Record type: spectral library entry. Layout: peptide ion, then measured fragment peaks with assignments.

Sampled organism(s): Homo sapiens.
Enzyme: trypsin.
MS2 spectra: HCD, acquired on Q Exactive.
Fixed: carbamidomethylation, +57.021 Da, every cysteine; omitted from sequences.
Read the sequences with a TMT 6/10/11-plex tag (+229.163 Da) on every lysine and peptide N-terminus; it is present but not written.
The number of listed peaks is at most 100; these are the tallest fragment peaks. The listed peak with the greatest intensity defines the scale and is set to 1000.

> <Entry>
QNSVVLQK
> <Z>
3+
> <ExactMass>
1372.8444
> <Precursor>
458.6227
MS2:
ion at 136.076, 99
ion at 158.092, 11
ion at 167.055, 17
ion at 173.150, 38
ion at 175.119, 60
ion at 176.159, 17
ion at 185.165, 57
ion at 186.153, 22
ion at 188.160, 11
ion at 225.043, 47
ion at 225.123, 11
ion at 229.167, 15
ion at 230.170, 546 (whole tag)
ion at 239.095, 49
ion at 240.126, 36
ion at 242.149, 14 (internal-LQ)
ion at 243.665, 96
ion at 244.157, 55 (y2-17(2+))
ion at 248.180, 174
ion at 248.639, 43
ion at 252.670, 15 (y2(2+))
ion at 257.152, 62
ion at 262.637, 38
ion at 266.158, 99
ion at 271.150, 250
ion at 279.663, 19
ion at 280.155, 75
ion at 285.682, 19
ion at 294.217, 15
ion at 299.062, 62
ion at 303.223, 38
ion at 320.685, 11
ion at 330.234, 51 (a1)
ion at 330.272, 10
ion at 332.222, 14
ion at 336.762, 10
ion at 345.197, 20
ion at 358.229, 271 (b1)
ion at 365.238, 11
ion at 375.254, 13
ion at 375.275, 14
ion at 376.276, 802 (y1)
ion at 424.949, 11
ion at 433.296, 98
ion at 444.277, 57 (a2)
ion at 455.244, 11 (b2-17)
ion at 472.272, 480 (b2)
ion at 486.323, 43 (y2-18)
ion at 487.308, 247 (y2-17)
ion at 493.999, 13
ion at 494.332, 20
ion at 503.333, 18
ion at 504.335, 651 (y2)
ion at 513.287, 73
ion at 530.304, 19
ion at 531.309, 320 (a3)
ion at 539.339, 58
ion at 540.291, 10
ion at 541.293, 303 (b3-18)
ion at 558.300, 40
ion at 559.304, 1000 (b3)
ion at 570.354, 14
ion at 582.380, 13
ion at 598.377, 12
ion at 608.911, 41
ion at 609.915, 42
ion at 610.417, 45
ion at 612.368, 19
ion at 613.359, 15
ion at 617.418, 456 (y3)
ion at 626.372, 13
ion at 628.361, 20
ion at 629.373, 17
ion at 630.378, 300 (a4)
ion at 640.362, 93 (b4-18)
ion at 642.345, 11
ion at 657.378, 55
ion at 658.372, 703 (b4)
ion at 663.945, 13
ion at 673.806, 11
ion at 686.841, 13
ion at 716.487, 168 (y4)
ion at 729.442, 20 (a5)
ion at 740.415, 22 (b5-17)
ion at 757.441, 257 (b5)
ion at 870.518, 11 (b6)
ion at 1270.659, 13
$$$$
Probability correct: 0.99

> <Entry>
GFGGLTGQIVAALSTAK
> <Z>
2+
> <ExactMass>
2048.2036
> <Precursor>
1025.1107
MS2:
ion at 120.081, 18 (Imm-F)
ion at 138.055, 26
ion at 175.119, 64
ion at 175.157, 31
ion at 186.087, 35 (internal-GQ)
ion at 186.154, 28
ion at 188.160, 97
ion at 197.128, 21
ion at 230.170, 1000 (whole tag)
ion at 242.150, 27 (internal-QI)
ion at 248.182, 21
ion at 259.197, 65 (a1)
ion at 262.119, 22 (internal-FGG)
ion at 287.136, 67 (internal-TGQ)
ion at 287.192, 270 (b1)
ion at 313.246, 20
ion at 325.187, 17
ion at 341.182, 16
ion at 358.719, 17
ion at 372.718, 20
ion at 376.276, 603 (y1)
ion at 377.239, 18
ion at 381.078, 17
ion at 381.721, 29
ion at 399.238, 23
ion at 406.266, 195 (a2)
ion at 409.739, 20
ion at 413.224, 15
ion at 420.470, 16
ion at 434.261, 260 (b2)
ion at 447.314, 354 (y2)
ion at 448.277, 34
ion at 458.240, 17
ion at 463.286, 23 (a3)
ion at 471.158, 17
ion at 473.331, 22
ion at 491.282, 216 (b3)
ion at 500.438, 16
ion at 502.254, 18
ion at 520.308, 73 (a4)
ion at 530.350, 21 (y3-18)
ion at 530.805, 122
ion at 548.304, 447 (b4)
ion at 548.361, 264 (y3)
ion at 552.167, 20
ion at 561.362, 57
ion at 570.325, 19
ion at 580.339, 72
ion at 585.337, 78
ion at 633.392, 332 (a5)
ion at 635.394, 536 (y4)
ion at 661.388, 429 (b5)
ion at 718.406, 47
ion at 734.441, 93 (a6)
ion at 744.423, 21 (b6-18)
ion at 748.478, 368 (y5)
ion at 756.404, 17
ion at 762.436, 340 (b6)
ion at 801.444, 24 (b7-18)
ion at 819.444, 123
ion at 819.521, 325 (y6)
ion at 820.458, 71
ion at 836.484, 179
ion at 890.551, 452 (y7)
ion at 919.523, 155 (a8)
ion at 929.507, 31 (b8-18)
ion at 947.515, 825 (b8)
ion at 989.620, 252 (y8)
ion at 1001.258, 22
ion at 1003.593, 75
ion at 1015.578, 21
ion at 1016.107, 90 (prec-18(2+))
ion at 1016.600, 163 (prec-17(2+))
ion at 1032.604, 140 (a9)
ion at 1060.601, 514 (b9)
ion at 1062.935, 21
ion at 1102.708, 142 (y9)
ion at 1131.673, 73 (a10)
ion at 1159.668, 365 (b10)
ion at 1198.913, 26
ion at 1230.702, 317 (b11)
ion at 1287.790, 93 (y11)
ion at 1288.791, 99 (y11 M+1)
ion at 1301.739, 233 (b12)
ion at 1375.713, 26
ion at 1388.838, 117 (y12)
ion at 1414.818, 116 (b13)
ion at 1501.865, 92 (b14)
ion at 1559.906, 28
ion at 1584.903, 62 (b15-18)
ion at 1615.967, 26 (y15)
ion at 1649.451, 22
ion at 1655.948, 23 (b16-18)
ion at 1673.933, 25 (b16)
ion at 1674.952, 33
ion at 1820.052, 31
ion at 1876.096, 24
ion at 1877.059, 25
ion at 1891.088, 26
ion at 1892.090, 274
$$$$
Probability correct: 0.99

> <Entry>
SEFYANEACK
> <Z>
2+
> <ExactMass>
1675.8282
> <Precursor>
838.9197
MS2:
ion at 120.081, 22 (Imm-F)
ion at 136.076, 26 (Imm-Y)
ion at 138.055, 44
ion at 139.026, 20
ion at 173.150, 55
ion at 175.156, 57
ion at 186.153, 32
ion at 188.159, 118
ion at 200.435, 20
ion at 214.430, 22
ion at 229.167, 34
ion at 230.158, 22
ion at 230.170, 1000 (whole tag)
ion at 248.180, 38
ion at 261.685, 25
ion at 289.208, 84 (a1)
ion at 317.203, 179 (b1)
ion at 376.276, 288 (y1)
ion at 418.250, 194 (a2)
ion at 446.245, 534 (b2)
ion at 518.735, 32
ion at 536.307, 274 (y2)
ion at 565.318, 185 (a3)
ion at 593.095, 26
ion at 593.312, 468 (b3)
ion at 607.343, 313 (y3)
ion at 620.695, 33
ion at 692.800, 33
ion at 728.382, 157 (a4)
ion at 736.386, 117 (y4)
ion at 756.376, 289 (b4)
ion at 756.721, 34
ion at 763.227, 33
ion at 826.415, 31
ion at 827.414, 192 (b5)
ion at 829.917, 53 (prec-18(2+))
ion at 830.408, 97 (prec-17(2+))
ion at 850.427, 120 (y5)
ion at 872.090, 29
ion at 921.463, 328 (y6)
ion at 941.457, 176 (b6)
ion at 975.600, 32
ion at 1042.503, 117 (a7)
ion at 1070.498, 257 (b7)
ion at 1084.533, 145 (y7)
ion at 1141.538, 117 (b8)
ion at 1231.598, 49 (y8)
ion at 1319.585, 41
ion at 1360.636, 53 (y9)
ion at 1447.681, 38
ion at 1494.702, 41
ion at 1502.661, 98
ion at 1518.710, 126
ion at 1519.711, 430
ion at 1522.714, 265
$$$$
Probability correct: 0.99